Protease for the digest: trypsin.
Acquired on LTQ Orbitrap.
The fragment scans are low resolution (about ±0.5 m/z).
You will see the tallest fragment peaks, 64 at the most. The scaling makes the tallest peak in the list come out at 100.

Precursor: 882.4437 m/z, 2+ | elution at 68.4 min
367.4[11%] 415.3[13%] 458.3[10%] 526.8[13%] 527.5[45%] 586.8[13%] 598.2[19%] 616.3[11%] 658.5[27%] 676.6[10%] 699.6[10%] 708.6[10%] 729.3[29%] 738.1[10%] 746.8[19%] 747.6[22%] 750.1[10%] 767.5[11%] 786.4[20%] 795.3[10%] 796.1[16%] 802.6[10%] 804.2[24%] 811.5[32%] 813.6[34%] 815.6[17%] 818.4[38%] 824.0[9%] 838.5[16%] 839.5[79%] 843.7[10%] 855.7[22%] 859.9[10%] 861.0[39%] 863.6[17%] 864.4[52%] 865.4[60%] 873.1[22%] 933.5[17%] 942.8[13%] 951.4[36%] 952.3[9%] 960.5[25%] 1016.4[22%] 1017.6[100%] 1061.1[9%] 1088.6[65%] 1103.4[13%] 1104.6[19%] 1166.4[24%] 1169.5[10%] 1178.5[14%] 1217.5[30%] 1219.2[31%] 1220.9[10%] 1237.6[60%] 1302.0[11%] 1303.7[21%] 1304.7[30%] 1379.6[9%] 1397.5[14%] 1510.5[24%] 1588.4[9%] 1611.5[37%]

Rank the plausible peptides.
{"AAFGLSEAGFNTAC(cam)LTK(+6)": "near certain, 99%"}

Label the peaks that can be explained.
- y3, 367.4
- y4, 527.5
- y5, 598.2
- y6, 699.6
- y7, 813.6
- y8, 960.5
- y9, 1017.6
- y10, 1088.6
- y11, 1217.5
- y12, 1304.7
- y14++, 738.1
- y15++, 811.5
- b7, 676.6
- b8, 747.6
- b10, 951.4
- b12, 1166.4
- b13, 1237.6
- b14, 1397.5
- b16, 1611.5
- b7-H2O, 658.5
- b8-H2O, 729.3
- b9-H2O, 786.4
- b10-H2O, 933.5
- b14-H2O, 1379.6
- b10 isotope, 952.3

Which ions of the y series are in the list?
y3, y4, y5, y6, y7, y8, y9, y10, y11, y12, y14 and y15.

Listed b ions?
b7, b8, b10, b12, b13, b14 and b16.

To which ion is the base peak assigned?
m/z 1017.6 is labelled y9, which refers to the last 9 residues (GFNTACLTK), charge 1+.